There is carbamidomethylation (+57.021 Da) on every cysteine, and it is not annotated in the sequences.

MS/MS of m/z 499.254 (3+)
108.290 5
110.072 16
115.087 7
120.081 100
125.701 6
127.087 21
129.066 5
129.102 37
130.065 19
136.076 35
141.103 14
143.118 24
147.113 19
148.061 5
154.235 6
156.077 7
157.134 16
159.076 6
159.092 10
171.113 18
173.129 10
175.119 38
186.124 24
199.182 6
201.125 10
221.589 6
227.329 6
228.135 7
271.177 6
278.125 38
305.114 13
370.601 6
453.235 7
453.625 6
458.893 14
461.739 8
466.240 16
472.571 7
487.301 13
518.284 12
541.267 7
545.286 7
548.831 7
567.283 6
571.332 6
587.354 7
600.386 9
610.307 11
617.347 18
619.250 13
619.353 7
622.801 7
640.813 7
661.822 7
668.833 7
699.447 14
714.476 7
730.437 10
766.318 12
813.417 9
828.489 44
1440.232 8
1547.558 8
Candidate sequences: {"KGGDCTFLVEELK": 0.99}
PTMs: only the fixed ones | Formula: C65H106N16O22S | Intensity explained: 28% | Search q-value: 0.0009
Ion assignments: 120.08 is immonium F | 129.10 is y1-H2O | 186.12 is b2 | 147.11 is y1 | 617.35 is y5 | 619.25 is b6 | 518.28 is y4 | 766.32 is b7 | 730.44 is y6

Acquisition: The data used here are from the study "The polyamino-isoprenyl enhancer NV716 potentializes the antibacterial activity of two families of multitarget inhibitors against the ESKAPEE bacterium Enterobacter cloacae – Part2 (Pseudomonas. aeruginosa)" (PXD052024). The sample was prepared from Pseudomonas aeruginosa BWHPSA046. Digestion was done with trypsin. Mass spectrometer used: Q Exactive Plus. Processing: isotope clusters collapsed and converted to charge 1; other peaks left as measured.